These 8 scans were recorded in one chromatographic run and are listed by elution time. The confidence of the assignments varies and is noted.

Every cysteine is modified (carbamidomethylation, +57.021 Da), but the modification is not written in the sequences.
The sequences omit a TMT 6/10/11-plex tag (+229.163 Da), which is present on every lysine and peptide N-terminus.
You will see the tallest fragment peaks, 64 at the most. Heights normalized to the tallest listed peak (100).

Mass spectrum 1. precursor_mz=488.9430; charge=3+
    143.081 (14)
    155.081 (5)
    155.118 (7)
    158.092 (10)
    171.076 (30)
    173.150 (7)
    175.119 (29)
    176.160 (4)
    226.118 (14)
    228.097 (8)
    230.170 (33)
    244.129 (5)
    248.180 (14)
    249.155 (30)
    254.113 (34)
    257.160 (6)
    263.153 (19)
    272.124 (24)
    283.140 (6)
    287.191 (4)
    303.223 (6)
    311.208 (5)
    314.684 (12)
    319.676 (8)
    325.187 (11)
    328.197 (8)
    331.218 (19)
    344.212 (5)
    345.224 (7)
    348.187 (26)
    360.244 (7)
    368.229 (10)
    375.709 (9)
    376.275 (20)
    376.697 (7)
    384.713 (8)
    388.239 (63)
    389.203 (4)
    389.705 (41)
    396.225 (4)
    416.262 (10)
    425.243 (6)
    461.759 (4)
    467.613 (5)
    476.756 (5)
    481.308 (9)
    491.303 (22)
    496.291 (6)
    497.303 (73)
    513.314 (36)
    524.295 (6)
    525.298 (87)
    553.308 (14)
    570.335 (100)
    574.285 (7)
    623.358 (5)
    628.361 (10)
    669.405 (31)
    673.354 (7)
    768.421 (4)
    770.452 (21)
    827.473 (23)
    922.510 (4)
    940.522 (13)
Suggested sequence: TGHP(ox)GTVGPAGIR [0.90]
Explained peaks: 143.081 (internal-P(ox)G-CO); 155.081 (internal-GP); 158.092 (y1-NH3); 171.076 (internal-P(ox)G); 175.119 (y1); 226.118 (internal-GPA); 230.170 (intact tag); 254.113 (internal-P(ox)GT-H2O); 257.160 (y5++); 263.153 (b3++); 272.124 (internal-P(ox)GT); 283.140 (internal-GPAG); 303.223 (a1); 319.676 (b4++); 325.187 (internal-VGPA); 328.197 (y3-NH3); 331.218 (b1); 345.224 (y3); 348.187 (b5++); 360.244 (a2); 388.239 (b2); 389.705 (b6-H2O++); 416.262 (y4); 461.759 (y10-H2O++); 476.756 (b8++); 496.291 (y5-NH3); 497.303 (a3); 513.314 (y5); 525.298 (b3); 553.308 (y6-NH3); 570.335 (y6); 669.405 (y7); 770.452 (y8); 827.473 (y9); 922.510 (y10-H2O); 940.522 (y10)

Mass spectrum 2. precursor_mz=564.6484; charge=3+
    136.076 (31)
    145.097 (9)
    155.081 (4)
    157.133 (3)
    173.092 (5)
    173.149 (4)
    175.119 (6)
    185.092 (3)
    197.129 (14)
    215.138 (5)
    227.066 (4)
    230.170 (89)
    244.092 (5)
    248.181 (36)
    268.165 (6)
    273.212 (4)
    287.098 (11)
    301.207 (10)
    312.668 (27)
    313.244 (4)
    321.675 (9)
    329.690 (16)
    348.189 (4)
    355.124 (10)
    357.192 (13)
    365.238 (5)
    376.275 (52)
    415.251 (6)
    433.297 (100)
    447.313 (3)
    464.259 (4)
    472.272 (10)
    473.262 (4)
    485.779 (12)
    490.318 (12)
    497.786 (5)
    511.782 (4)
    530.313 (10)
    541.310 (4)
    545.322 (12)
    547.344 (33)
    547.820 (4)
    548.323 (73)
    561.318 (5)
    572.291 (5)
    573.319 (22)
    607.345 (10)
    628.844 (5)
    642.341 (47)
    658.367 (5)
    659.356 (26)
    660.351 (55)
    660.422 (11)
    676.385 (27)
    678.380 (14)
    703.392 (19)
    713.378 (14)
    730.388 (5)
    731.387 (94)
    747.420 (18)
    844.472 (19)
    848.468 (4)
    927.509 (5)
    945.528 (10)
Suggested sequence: ANGTSALTAQN(deam)GK [0.98]
Explained peaks: 145.097 (internal-TA-CO); 155.081 (internal-TA-H2O); 173.092 (internal-TA); 197.129 (internal-LT-H2O); 215.138 (internal-LT); 230.170 (intact tag); 244.092 (internal-QN(deam)); 273.212 (a1); 301.207 (b1); 376.275 (y1); 415.251 (b2); 433.297 (y2); 472.272 (b3); 530.313 (y3-H2O); 545.322 (a4); 548.323 (y3); 573.319 (b4); 642.341 (b5-H2O); 659.356 (y4-NH3); 660.351 (b5); 676.385 (y4); 703.392 (a6); 713.378 (b6-H2O); 730.388 (y5-NH3); 731.387 (b6); 747.420 (y5); 844.472 (b7); 848.468 (y6); 927.509 (b8-H2O); 945.528 (b8)

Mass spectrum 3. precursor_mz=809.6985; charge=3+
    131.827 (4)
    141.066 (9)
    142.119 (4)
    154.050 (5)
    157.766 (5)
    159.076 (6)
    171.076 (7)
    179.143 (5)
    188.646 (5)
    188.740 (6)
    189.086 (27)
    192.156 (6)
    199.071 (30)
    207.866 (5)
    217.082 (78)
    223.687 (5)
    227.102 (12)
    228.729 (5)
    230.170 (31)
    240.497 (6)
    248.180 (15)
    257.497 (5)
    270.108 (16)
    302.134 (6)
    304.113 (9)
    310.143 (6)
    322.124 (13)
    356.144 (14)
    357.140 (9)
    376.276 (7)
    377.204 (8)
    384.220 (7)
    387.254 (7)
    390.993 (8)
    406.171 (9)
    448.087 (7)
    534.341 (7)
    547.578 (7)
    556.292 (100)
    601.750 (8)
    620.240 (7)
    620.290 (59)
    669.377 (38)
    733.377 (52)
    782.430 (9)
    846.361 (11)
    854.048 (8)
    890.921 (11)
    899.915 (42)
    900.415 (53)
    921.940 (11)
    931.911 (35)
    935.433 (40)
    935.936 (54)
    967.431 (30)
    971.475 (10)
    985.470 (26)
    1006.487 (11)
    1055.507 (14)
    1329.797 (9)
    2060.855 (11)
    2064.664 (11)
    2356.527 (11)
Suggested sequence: M(ox)QDIPEETESRDGEAVASES selected as M+2 [0.80]
Explained peaks: 217.082 (y2-H2O); 230.170 (intact tag); 304.113 (y3-H2O); 322.124 (y3); 356.144 (internal-PEE); 377.204 (b1); 556.292 (b3-CH4SO); 620.290 (b3); 669.377 (b4-CH4SO); 733.377 (b4); 931.911 (b14++); 967.431 (b15++)

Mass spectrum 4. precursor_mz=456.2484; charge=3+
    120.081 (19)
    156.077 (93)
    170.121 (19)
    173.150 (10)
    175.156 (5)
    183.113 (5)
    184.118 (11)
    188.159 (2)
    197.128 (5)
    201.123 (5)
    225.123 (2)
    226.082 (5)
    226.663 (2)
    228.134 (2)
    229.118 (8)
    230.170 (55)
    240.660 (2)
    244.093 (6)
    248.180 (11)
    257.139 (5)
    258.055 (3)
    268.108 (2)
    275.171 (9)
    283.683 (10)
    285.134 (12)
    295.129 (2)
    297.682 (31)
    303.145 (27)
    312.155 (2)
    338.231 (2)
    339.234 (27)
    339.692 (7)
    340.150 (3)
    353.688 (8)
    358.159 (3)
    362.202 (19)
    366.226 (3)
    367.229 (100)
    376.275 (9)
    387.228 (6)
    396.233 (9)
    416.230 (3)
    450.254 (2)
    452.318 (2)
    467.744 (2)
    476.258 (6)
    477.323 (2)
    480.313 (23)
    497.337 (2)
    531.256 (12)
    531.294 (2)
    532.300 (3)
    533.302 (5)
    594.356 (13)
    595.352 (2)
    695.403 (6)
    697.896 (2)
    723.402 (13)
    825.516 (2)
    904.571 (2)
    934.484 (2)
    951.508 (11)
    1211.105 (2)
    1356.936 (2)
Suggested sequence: HLNEIDLFH [0.99]
Explained peaks: 120.081 (imm F); 156.077 (y1); 184.118 (b1++); 201.123 (internal-ID-CO); 226.082 (internal-NE-H2O); 228.134 (internal-LN); 229.118 (internal-ID); 230.170 (intact tag); 240.660 (b2++); 244.093 (internal-NE); 285.134 (y2-H2O); 297.682 (b3++); 303.145 (y2); 339.234 (a1); 340.150 (internal-EID-H2O); 353.688 (b4-NH3++); 358.159 (internal-EID); 362.202 (b4++); 367.229 (b1); 416.230 (y3); 452.318 (a2); 467.744 (b6-NH3++); 476.258 (b6++); 480.313 (b2); 531.256 (y4); 594.356 (b3); 695.403 (a4); 723.402 (b4); 934.484 (b6-NH3); 951.508 (b6)

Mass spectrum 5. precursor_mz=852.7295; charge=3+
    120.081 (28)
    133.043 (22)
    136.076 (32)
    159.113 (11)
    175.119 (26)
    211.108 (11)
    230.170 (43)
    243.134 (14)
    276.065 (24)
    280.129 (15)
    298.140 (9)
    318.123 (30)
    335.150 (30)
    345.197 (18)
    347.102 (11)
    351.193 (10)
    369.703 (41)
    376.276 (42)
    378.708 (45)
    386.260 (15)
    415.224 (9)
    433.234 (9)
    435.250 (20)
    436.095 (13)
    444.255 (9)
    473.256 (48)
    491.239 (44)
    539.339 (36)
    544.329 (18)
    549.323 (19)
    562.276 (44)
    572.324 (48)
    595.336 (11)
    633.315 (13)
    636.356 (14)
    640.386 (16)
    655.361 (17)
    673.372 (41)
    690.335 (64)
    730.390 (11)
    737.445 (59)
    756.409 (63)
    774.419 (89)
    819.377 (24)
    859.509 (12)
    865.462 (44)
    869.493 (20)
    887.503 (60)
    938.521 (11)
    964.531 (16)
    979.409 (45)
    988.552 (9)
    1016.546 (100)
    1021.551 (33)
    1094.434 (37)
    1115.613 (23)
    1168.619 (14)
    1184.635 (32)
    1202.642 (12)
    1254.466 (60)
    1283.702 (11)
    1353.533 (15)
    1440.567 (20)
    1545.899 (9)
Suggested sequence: DQVTTLEVSVCDCEGAAGVCR selected as M+1 [0.99]
Explained peaks: 133.043 (imm C(cam)); 175.119 (y1); 230.170 (intact tag); 243.134 (internal-LE); 276.065 (internal-CD); 318.123 (y2-NH3); 335.150 (y2); 345.197 (b1); 347.102 (internal-CEG); 436.095 (internal-CDC); 473.256 (b2); 491.239 (y4); 544.329 (a3); 562.276 (y5); 572.324 (b3); 633.315 (y6); 655.361 (b4-H2O); 673.372 (b4); 690.335 (y7); 756.409 (b5-H2O); 774.419 (b5); 819.377 (y8); 859.509 (a6); 869.493 (b6-H2O); 887.503 (b6); 979.409 (y9); 988.552 (a7); 1016.546 (b7); 1094.434 (y10); 1115.613 (b8); 1184.635 (b9-H2O); 1202.642 (b9); 1254.466 (y11); 1283.702 (b10-H2O); 1353.533 (y12); 1440.567 (y13)

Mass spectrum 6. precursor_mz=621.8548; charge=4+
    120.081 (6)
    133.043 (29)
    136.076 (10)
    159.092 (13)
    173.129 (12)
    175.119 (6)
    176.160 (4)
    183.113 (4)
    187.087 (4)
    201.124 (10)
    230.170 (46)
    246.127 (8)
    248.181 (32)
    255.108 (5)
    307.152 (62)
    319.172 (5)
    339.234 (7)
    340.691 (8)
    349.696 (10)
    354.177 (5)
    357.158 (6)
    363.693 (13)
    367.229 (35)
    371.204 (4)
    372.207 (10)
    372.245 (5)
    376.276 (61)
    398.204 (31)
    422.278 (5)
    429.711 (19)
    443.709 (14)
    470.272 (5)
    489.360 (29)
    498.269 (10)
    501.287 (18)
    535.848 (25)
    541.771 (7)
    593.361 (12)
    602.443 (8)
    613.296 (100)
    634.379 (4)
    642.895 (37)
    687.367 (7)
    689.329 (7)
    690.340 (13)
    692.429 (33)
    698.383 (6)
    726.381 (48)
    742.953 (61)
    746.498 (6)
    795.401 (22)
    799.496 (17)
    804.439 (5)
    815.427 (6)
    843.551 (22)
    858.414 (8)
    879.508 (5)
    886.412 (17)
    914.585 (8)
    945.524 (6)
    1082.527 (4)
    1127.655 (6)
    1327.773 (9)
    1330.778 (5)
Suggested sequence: HMDLCLTVVDRAPGSLIK selected as M+1 [0.99]
Explained peaks: 133.043 (imm C(cam)); 173.129 (internal-TV-CO); 183.113 (internal-TV-H2O); 201.124 (internal-TV); 230.170 (intact tag); 307.152 (b3++); 339.234 (a1); 363.693 (b4++); 367.229 (b1); 371.204 (internal-VDR); 376.276 (y1); 422.278 (y6++); 443.709 (b5++); 470.272 (a2); 489.360 (y2); 498.269 (b2); 535.848 (y8++); 541.771 (b7-H2O++); 593.361 (y9++); 602.443 (y3); 613.296 (b3); 634.379 (y10-NH3++); 642.895 (y10++); 692.429 (y11++); 698.383 (a4); 726.381 (b4); 742.953 (y12++); 746.498 (y5); 799.496 (y13++); 843.551 (y6); 858.414 (a5); 879.508 (y14++); 886.412 (b5); 914.585 (y7); 1082.527 (b7-H2O)

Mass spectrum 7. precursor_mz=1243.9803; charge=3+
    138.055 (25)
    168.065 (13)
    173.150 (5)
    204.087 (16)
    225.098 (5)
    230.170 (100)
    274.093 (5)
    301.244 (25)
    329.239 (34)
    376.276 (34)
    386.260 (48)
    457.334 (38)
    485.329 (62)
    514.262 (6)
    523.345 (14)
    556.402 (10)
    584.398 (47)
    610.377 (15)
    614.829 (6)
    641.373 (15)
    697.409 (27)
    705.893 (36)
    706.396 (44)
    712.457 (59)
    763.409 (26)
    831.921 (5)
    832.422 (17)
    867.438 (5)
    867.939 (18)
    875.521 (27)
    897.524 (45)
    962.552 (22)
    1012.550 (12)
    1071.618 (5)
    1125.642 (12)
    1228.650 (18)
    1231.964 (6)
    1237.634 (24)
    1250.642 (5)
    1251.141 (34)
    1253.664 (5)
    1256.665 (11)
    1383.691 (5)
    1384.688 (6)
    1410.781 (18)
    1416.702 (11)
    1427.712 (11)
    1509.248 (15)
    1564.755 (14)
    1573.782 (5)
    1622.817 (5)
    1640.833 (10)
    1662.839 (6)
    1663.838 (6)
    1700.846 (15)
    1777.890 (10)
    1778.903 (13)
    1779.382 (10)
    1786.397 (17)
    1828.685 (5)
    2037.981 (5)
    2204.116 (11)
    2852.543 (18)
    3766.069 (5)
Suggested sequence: VGVVQYSHEGTFEAIQLDDERIDSLSSFK selected as M+2 [0.60] or VGVVQYSHEGTFEAIQ(deam)LDDERIDSLSSFK selected as M+1 [0.40]
Explained peaks, taking the likeliest candidate: 225.098 (internal-SH); 230.170 (intact tag); 301.244 (a1); 329.239 (b1); 376.276 (y1); 386.260 (b2); 457.334 (a3); 485.329 (b3); 514.262 (internal-DERI); 523.345 (y2); 556.402 (a4); 584.398 (b4); 610.377 (y3); 614.829 (b9++); 641.373 (y9++); 697.409 (y4); 705.893 (y10++); 706.396 (y10++ M+1); 712.457 (b5); 763.409 (y11++); 831.921 (b13++); 832.422 (b13++ M+1); 867.438 (b14++); 867.939 (b14++ M+1); 875.521 (b6); 897.524 (y6); 962.552 (b7); 1012.550 (y7); 1125.642 (y8); 1228.650 (b9); 1237.634 (parent-NH3+++); 1250.642 (y20++); 1251.141 (y20++ M+1); 1383.691 (y22++); 1410.781 (y10); 1622.817 (y12-H2O); 1640.833 (y12); 1662.839 (b13); 1663.838 (b13 M+1)

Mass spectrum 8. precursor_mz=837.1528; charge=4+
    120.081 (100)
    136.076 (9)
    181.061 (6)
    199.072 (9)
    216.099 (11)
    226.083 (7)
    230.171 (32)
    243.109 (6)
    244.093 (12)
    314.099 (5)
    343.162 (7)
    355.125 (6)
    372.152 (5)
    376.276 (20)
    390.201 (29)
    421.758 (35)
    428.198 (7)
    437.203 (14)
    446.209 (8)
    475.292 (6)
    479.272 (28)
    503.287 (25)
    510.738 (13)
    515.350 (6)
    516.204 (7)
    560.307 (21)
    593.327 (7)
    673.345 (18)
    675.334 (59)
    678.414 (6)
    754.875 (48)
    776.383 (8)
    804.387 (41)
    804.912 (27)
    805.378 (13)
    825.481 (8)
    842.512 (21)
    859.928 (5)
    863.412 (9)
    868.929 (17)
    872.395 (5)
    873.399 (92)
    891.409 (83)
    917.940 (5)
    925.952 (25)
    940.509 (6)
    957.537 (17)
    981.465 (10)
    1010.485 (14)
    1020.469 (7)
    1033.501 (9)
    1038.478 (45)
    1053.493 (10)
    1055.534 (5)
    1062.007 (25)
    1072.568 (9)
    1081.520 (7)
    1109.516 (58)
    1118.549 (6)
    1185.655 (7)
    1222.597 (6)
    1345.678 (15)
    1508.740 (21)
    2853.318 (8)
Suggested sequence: CIGDESFALGSQNEVYCLDDFYRK selected as M+1 [0.99]
Explained peaks: 120.081 (imm F); 136.076 (imm Y); 216.099 (internal-SQ); 226.083 (internal-NE-H2O); 230.171 (intact tag); 243.109 (internal-QN); 244.093 (internal-NE); 343.162 (internal-NEV); 372.152 (internal-QNE); 376.276 (y1); 390.201 (b1); 421.758 (y4++); 475.292 (a2); 479.272 (y5++); 503.287 (b2); 515.350 (y2-NH3); 560.307 (b3); 593.327 (y7++); 673.345 (y8++); 675.334 (b4); 678.414 (y3-NH3); 754.875 (y9++); 825.481 (y4-NH3); 842.512 (y4); 859.928 (y11-H2O++); 863.412 (a6); 868.929 (y11++); 873.399 (b6-H2O); 891.409 (b6); 925.952 (y12++); 940.509 (y5-NH3); 957.537 (y5); 981.465 (y13-NH3++); 1010.485 (a7); 1020.469 (b7-H2O); 1033.501 (y14++); 1038.478 (b7); 1053.493 (y15-NH3++); 1055.534 (y6-NH3); 1062.007 (y15++); 1072.568 (y6); 1081.520 (a8); 1109.516 (b8); 1118.549 (y16++); 1185.655 (y7); 1222.597 (b9); 1345.678 (y8); 1508.740 (y9)

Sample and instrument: Organism of origin: Homo sapiens. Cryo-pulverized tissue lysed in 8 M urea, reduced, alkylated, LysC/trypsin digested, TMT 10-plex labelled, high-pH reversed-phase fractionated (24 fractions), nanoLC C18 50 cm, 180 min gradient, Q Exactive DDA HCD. The sample: material: lung tissue; clinical group: never-smoker lung adenocarcinoma without EGFR or ALK alteration; extract: tryptic peptides, high-pH reversed-phase fraction, global proteome; fraction: 12. Digestion of the proteins employed trypsin. Instrument used: Q Exactive. Fragmentation used: HCD.